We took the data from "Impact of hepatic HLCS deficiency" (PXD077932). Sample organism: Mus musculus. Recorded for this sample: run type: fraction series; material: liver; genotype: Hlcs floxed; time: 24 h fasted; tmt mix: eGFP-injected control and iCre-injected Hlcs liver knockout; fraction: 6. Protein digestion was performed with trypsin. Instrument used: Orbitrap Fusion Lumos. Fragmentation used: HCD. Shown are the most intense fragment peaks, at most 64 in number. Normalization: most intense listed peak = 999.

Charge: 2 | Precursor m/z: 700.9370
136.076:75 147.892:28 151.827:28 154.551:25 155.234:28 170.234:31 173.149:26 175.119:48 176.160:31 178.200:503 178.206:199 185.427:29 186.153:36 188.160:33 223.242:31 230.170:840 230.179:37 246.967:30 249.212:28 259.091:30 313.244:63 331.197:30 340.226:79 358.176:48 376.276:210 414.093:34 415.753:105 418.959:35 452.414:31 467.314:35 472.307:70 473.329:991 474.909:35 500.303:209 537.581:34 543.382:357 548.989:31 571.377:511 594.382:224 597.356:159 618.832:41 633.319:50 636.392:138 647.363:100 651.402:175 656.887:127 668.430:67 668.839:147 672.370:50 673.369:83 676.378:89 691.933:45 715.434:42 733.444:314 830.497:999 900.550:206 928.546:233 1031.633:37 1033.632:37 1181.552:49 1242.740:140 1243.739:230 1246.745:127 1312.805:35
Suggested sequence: VNK[TMT6plex]PPYPK[TMT6plex], 99%
Modified residues: a TMT 6/10/11-plex tag on K3 and a TMT 6/10/11-plex tag on K8
Backbone bonds with an ion: 7 of 7
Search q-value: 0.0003
Peak annotations:
376.276 y1
473.329 y2
636.392 y3
733.444 y4
830.497 y5
415.753 y5²⁺
594.382 y6²⁺
651.402 y7²⁺
571.377 b3
668.430 b4
928.546 b6
715.434 y4-H2O
543.382 a3
900.550 a6
691.933 precursor-H2O²⁺
358.176 int. PPY
472.307 int. NK[TMT6plex]
136.076 immonium Y
230.170 cleaved tag